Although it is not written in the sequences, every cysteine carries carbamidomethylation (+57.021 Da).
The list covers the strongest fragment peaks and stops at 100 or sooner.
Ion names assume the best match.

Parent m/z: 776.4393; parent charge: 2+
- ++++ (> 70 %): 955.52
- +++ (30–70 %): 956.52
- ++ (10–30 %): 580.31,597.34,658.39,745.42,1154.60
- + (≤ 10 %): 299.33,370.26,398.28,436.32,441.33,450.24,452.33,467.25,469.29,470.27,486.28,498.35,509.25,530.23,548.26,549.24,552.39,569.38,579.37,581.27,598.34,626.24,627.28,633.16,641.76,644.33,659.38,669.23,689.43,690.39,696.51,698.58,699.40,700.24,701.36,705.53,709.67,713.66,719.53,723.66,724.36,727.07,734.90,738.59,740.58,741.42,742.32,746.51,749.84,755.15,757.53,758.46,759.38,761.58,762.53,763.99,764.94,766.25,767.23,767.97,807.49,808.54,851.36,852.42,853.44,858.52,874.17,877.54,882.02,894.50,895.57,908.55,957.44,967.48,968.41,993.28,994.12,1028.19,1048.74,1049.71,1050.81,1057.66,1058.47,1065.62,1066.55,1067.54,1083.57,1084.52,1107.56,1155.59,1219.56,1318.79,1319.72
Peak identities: [(955.52, "y(9)"), (956.52, "y(9) isotope"), (597.34, "b(6)"), (745.42, "y(7)"), (580.31, "b(6)-NH3"), (1154.60, "y(11)"), (658.39, "y(6)"), (1083.57, "y(10)"), (767.23, "parent-H2O^2"), (807.49, "b(8)"), (1155.59, "y(11) isotope"), (469.29, "b(5)"), (598.34, "b(6) isotope"), (1066.55, "y(10)-NH3"), (746.51, "y(7) isotope"), (1318.79, "b(13)"), (398.28, "b(4)"), (1084.52, "y(10) isotope"), (1067.54, "y(10)-NH3 isotope"), (659.38, "y(6) isotope"), (370.26, "a(4)"), (894.50, "b(9)"), (808.54, "b(8) isotope"), (1319.72, "b(13) isotope"), (579.37, "b(6)-H2O"), (581.27, "b(6)-NH3 isotope"), (452.33, "b(5)-NH3"), (569.38, "a(6)"), (441.33, "a(5)"), (470.27, "b(5) isotope")]
Peptide matches:
* VGLQAQPISPDLVSK (confident, 99%)
Mods: none
Mass error: -1.8 ppm
Matched intensity: 63%
Cleavages seen: 6 of 14
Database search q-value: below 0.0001
Stretches of unproven order: V1-Q4, P7-I8, P10-V13, S14-K15

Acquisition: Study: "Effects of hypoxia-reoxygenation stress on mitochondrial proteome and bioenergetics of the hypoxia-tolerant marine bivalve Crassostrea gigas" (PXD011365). Origin (species): Magallana gigas. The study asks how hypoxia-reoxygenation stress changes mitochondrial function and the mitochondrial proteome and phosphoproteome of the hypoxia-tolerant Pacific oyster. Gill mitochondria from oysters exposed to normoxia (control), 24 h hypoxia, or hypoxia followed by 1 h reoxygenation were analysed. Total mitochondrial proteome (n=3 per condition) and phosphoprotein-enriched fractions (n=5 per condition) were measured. Recorded for this sample: material: gill mitochondria; extract: phosphoprotein-enriched mitochondrial proteins. Proteins were subjected to digestion with trypsin. Fragment masses are of low resolution, good to about 0.5 m/z.